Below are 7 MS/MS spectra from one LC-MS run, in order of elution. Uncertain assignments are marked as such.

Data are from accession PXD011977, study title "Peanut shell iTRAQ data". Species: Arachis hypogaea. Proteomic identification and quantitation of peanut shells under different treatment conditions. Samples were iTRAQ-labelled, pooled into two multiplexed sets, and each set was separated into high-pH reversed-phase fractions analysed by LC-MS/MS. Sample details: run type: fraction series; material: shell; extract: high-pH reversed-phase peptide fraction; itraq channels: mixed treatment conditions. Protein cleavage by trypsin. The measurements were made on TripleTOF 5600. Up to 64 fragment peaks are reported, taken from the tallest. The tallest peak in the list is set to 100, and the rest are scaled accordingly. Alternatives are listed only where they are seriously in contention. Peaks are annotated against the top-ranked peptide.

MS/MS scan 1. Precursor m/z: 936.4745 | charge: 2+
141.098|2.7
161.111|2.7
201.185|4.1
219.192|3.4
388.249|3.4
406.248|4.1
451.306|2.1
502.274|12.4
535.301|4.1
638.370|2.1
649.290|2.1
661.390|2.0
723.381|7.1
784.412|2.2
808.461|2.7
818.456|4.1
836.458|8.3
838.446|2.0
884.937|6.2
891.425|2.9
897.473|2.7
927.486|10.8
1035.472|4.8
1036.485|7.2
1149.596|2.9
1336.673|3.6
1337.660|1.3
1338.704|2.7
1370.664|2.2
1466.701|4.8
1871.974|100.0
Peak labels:
ion	m/z
y4	502.27
b2	535.30
b4	723.38
b5-H2O	818.46
b5	836.46
y9	1035.47
y9 isotope	1036.49
y12	1336.67
b11-NH3	1466.70
Best candidate: [+304.2054]-TESTLPTGYDNVNR via the M+1 peak, 85%
Modified residues: an iTRAQ 8-plex tag on the N-terminus
Molecular formula: C72[13C]7H127N22[15N]O29
Calculated monoisotopic mass: 1869.9375 Da
Explained intensity: 25%
Neutral mass: 1870.934 Da (M+1 peak)

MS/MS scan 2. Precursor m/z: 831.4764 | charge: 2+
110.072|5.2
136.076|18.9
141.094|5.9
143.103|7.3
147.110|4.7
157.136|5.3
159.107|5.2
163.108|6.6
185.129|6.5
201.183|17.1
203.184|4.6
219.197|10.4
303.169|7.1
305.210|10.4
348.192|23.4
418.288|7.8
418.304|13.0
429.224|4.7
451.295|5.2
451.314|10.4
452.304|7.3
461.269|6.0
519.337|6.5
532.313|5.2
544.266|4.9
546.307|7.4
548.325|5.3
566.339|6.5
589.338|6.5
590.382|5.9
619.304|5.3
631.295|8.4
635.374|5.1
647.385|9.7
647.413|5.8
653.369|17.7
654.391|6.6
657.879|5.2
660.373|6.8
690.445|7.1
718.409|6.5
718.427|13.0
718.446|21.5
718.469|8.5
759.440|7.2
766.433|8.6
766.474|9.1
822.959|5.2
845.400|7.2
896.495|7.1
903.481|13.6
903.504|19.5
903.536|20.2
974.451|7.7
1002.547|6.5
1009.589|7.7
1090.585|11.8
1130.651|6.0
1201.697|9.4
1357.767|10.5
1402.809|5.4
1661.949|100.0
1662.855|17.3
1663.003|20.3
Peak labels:
ion	m/z
immonium H	110.07
immonium Y	136.08
a2	157.14
b2	185.13
b3	348.19
y1	451.31
b4	461.27
b5	532.31
y2-H2O	548.33
y2	566.34
y3-H2O	635.37
y3	653.37
y9(2+)	657.88
b6	660.37
b7	759.44
y4	766.47
precursor-NH3(2+)	822.96
b8	896.50
y5	903.54
b9	1009.59
y7	1130.65
y8	1201.70
precursor	1661.95
Best candidate: ALYLAQVHLSDK[+304.2054], 99%
Modified residues: an iTRAQ 8-plex tag on K12
Molecular formula: C69[13C]7H124N19[15N]O21
Calculated monoisotopic mass: 1660.9455 Da
Explained intensity: 45%
Neutral mass: 1660.938 Da

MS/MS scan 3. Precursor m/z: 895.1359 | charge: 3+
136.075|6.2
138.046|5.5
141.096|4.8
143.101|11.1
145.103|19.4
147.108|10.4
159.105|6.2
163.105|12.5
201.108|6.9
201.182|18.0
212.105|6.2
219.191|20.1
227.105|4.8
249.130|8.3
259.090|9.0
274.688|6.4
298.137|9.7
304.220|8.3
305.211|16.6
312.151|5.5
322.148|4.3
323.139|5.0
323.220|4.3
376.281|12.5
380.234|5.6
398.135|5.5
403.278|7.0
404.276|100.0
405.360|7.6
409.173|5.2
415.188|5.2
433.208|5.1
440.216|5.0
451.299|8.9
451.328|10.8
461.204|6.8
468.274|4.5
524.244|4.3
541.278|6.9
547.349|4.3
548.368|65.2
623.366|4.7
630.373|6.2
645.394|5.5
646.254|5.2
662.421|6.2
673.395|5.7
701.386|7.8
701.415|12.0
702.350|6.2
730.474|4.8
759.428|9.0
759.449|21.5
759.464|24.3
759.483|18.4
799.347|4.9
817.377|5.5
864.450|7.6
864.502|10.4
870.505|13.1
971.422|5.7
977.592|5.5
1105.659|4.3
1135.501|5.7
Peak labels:
ion	m/z
immonium Y	136.08
y2(2+)	274.69
PEA internal	298.14
whole tag	305.21
a1	376.28
y4(2+)	380.23
b1	404.28
PEAY internal	461.20
y2	548.37
b3	630.37
b4	701.42
y4	759.46
Best candidate: [+304.2054]-VPEAYLQN[+0.9840]GNFEEQPNPK[+304.2054], 35%; [+304.2054]-VPEAYLQNGNFEEQPNPK[+304.2054] via the M+1 peak, 15%; [+304.2054]-VPEAYLQNGN[+0.9840]FEEQPNPK[+304.2054], 5%
Neutral mass: 2682.386 Da

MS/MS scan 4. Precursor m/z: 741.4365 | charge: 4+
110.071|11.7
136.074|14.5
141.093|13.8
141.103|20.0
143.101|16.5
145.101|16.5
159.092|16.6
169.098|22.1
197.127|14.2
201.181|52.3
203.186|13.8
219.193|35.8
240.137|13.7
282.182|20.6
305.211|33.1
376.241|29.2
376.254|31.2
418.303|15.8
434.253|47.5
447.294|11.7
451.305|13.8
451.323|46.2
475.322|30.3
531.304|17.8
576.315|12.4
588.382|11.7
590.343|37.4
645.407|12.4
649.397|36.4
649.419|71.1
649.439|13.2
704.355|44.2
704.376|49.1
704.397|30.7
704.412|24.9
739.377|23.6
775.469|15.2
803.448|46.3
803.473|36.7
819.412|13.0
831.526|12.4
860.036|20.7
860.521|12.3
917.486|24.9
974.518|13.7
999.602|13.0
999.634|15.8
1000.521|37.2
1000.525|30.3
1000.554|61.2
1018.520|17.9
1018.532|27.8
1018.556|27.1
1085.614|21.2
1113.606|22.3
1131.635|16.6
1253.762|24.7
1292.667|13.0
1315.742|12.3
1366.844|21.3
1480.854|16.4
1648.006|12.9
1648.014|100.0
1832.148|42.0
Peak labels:
ion	m/z
IAP internal	282.18
whole tag	305.21
b1	376.25
y1	451.32
b2	475.32
b3	590.34
y3	649.42
b4	704.40
b5	803.45
y11(2+)	860.04
b6	917.49
b7-H2O	1000.53
b7	1018.56
b8-H2O	1113.61
b8	1131.64
y6	1253.76
b10	1315.74
y7	1366.84
y10	1648.01
y12	1832.15
Best candidate: [+304.2054]-AVN[+0.9840]NVNTIIAPALIGK[+304.2054]DPTK[+304.2054], 98%
Modified residues: an iTRAQ 8-plex tag on the N-terminus, deamidation on N3, an iTRAQ 8-plex tag on K16 and an iTRAQ 8-plex tag on K20
Molecular formula: C112[13C]21H228N33[15N]3O38
Calculated monoisotopic mass: 2961.7631 Da
Explained intensity: 42%
Neutral mass: 2961.717 Da

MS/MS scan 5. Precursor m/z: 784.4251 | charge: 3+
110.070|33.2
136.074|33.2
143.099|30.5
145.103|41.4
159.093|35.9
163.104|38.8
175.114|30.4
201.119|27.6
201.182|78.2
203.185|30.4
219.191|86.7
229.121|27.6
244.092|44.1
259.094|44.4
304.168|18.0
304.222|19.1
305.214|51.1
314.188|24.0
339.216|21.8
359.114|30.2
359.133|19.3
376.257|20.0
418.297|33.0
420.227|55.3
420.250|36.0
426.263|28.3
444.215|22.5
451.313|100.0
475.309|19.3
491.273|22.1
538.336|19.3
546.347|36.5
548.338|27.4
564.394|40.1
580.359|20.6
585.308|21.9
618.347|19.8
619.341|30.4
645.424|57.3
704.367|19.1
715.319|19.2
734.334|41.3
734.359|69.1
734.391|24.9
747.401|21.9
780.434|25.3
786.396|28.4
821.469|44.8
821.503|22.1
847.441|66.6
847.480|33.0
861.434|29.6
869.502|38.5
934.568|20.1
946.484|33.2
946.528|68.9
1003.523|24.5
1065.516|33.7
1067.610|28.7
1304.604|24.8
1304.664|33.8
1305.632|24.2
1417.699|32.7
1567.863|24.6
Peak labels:
ion	m/z
GAD internal	244.09
GGED internal	359.11
y1	451.31
b2	491.27
y2	564.39
b4	619.34
b5	734.36
y4	821.50
b6	847.44
y5	934.57
b7	946.53
b8	1003.52
b11	1304.60
b12	1417.70
Best candidate: [+304.2054]-N[+0.9840]AGADLVGGEDLIEQIK[+304.2054], 98%
Modified residues: an iTRAQ 8-plex tag on the N-terminus, deamidation on N1 and an iTRAQ 8-plex tag on K17
Molecular formula: C88[13C]14H171N25[15N]2O35
Calculated monoisotopic mass: 2350.2841 Da
Explained intensity: 27%
Neutral mass: 2350.253 Da

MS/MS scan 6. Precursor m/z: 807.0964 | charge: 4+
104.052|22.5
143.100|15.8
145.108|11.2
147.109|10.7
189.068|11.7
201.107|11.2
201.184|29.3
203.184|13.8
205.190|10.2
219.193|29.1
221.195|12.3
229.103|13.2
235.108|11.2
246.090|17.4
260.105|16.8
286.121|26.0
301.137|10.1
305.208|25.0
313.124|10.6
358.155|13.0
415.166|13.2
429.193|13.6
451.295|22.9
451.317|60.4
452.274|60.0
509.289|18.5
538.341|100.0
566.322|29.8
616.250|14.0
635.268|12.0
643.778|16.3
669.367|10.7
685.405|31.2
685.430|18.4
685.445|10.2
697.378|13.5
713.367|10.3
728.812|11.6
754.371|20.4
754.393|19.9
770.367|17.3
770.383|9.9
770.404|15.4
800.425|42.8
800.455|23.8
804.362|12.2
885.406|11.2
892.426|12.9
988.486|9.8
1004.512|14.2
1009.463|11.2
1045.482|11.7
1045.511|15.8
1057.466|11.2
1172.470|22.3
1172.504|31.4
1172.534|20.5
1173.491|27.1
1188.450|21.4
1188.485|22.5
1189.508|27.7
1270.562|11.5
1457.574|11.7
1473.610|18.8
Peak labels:
ion	m/z
immonium M	104.05
GGM internal	246.09
GAM internal	260.11
y1	451.32
b1	452.27
y2	538.34
b3	566.32
a4	669.37
y3	685.43
b4	697.38
b5	754.39
y4	800.46
y7	1045.51
b8	1057.47
b9	1172.50
b12	1473.61
Best candidate: [+304.2054]-FGGMGMGDDPM[+15.9949]GAMGAMGGMGGMDFSK[+304.2054] via the M+1 peak, 30%; [+304.2054]-FGGM[+15.9949]GMGDDPMGAMGAMGGMGGMDFSK[+304.2054] via the M+1 peak, 20%; [+304.2054]-FGGMGMGDDPMGAMGAMGGM[+15.9949]GGMDFSK[+304.2054] via the M+1 peak, 10%; [+304.2054]-FGGMGMGDDPMGAMGAM[+15.9949]GGMGGMDFSK[+304.2054] via the M+1 peak, 10%
Neutral mass: 3224.356 Da (M+1 peak)

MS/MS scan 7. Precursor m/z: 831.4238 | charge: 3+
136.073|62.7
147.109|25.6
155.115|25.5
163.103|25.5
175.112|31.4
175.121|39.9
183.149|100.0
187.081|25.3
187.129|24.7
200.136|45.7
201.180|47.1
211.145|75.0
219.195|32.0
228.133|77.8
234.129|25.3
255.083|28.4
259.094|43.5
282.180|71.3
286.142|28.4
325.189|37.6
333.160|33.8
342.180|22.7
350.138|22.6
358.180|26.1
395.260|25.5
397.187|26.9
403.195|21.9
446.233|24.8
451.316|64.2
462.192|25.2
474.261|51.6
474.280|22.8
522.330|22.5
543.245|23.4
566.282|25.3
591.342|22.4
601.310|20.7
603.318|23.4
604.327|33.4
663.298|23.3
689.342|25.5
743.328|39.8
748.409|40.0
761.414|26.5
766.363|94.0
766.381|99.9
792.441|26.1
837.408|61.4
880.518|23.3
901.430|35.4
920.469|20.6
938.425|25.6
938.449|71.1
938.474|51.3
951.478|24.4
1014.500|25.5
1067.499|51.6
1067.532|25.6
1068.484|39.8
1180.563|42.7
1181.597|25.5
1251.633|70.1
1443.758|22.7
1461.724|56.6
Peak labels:
ion	m/z
immonium Y	136.07
y1	175.12
a2	200.14
b2	228.13
PLA internal	282.18
b3	342.18
y4	474.26
y5	603.32
b7-NH3	743.33
y6	766.38
y7	837.41
y8	938.45
b10-NH3	1014.50
y9	1067.50
y20-NH3(2+)	1067.53
y10	1180.56
y11	1251.63
y13-H2O	1443.76
Best candidate: NLNFAEAASLPLAIETAYEGLER, 99%
Modified residues: none
Molecular formula: C111H174N28O37
Calculated monoisotopic mass: 2491.2595 Da
Explained intensity: 37%
Neutral mass: 2491.250 Da